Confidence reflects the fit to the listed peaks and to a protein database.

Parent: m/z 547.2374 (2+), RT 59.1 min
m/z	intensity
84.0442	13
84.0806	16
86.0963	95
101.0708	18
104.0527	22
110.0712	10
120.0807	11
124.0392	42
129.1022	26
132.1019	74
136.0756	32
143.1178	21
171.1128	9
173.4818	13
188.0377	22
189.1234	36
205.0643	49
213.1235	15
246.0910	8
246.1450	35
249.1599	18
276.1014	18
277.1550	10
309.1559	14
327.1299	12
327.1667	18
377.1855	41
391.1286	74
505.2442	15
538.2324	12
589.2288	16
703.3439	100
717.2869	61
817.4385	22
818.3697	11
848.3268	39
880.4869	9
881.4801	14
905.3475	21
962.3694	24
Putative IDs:
- GM(ox)ADPTQMGGL (prob. 99%)
Modified residues: oxidation on M2
Elemental formula: C43H72N12O17S2
Bond coverage: 8 of 10
Protein match: HMG box transcription factor BBX (BBX, Q8WY36)
Organism: Homo sapiens
Residues whose order the peaks leave open: G1-M2, P5-T6
Marked peaks:
  132.10 y1 +L
  189.12 y2 +G
  246.15 y3 +G
  377.19 y4 +M
  505.24 y5 +Q
  703.34 y7 +PT
  818.37 y8 +D
  205.06 b2 +GM(ox)
  276.10 b3 +A
  391.13 b4 +D
  589.23 b6 +PT
  717.29 b7 +Q
  848.33 b8 +M
  905.35 b9 +G
  962.37 b10 +G
  171.11 y2-H2O
  327.13 b4-CH4SO
  538.23 prec-H2O^2
  246.09 int. MGG
  309.16 int. PTQ-H2O
  327.17 int. PTQ
  84.04 imm. Q-NH3
  86.10 imm. L/I
  101.07 imm. Q
  104.05 imm. M

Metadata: Organism: Homo sapiens. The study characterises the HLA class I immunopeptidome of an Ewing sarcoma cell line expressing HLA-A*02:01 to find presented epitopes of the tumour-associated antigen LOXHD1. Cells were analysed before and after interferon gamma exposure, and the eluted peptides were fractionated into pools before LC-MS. Sample conditions: run type: fraction series; strain: SK-N-MC expressing HLA-A*02:01; material: cells; health: Ewing sarcoma; treatment: interferon gamma; dose: 100 IU/mL; time: 24 h; extract: HLA class I peptides (bb7.2 immunoprecipitation); fraction: 8. No protease digestion was performed before the peptides were measured. Instrument = Orbitrap Fusion; fragmentation = HCD.